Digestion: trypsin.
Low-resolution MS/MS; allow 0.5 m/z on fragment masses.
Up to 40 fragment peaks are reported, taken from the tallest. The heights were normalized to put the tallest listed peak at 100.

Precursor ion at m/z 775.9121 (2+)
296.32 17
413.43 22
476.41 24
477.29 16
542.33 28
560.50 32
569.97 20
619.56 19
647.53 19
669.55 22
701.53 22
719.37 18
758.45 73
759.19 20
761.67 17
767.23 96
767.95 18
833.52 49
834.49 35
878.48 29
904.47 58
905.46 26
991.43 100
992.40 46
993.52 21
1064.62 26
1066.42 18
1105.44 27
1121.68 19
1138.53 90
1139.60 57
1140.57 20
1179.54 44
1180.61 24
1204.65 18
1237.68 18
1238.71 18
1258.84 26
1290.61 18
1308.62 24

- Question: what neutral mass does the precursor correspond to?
  It is 1549.810 Da, since (m/z − 1.00728) × 2 gives that value.

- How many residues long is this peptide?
  It has 14 residues.

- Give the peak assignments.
  y4 (476.41) | y6 +NE (719.37) | y7 +N (833.52) | y8 +A (904.47) | y9 +S (991.43) | y10 +F (1138.53) | y10^2+ (569.97) | y11 +V (1237.68) | b4 (413.43) | b5 +F (560.50) | b6 +S (647.53) | y10-17 (1121.68) | b3-18 (296.32) | b5-18 (542.33) | b12-17 (1258.84) | a6 or y11^2+ (619.56) | y6-18 or b7-17 (701.53) | parent-18^2+ (767.23) | y8 isotope (905.46) | y9 isotope (992.40) | y10 isotope (1139.60)

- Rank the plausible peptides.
  ITVVFSANNETVTR, probability 99%

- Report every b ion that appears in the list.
  b4, b5 and b6.

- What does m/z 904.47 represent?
  m/z 904.47, ion y8, the last 8 residues (ANNETVTR), charge 1+.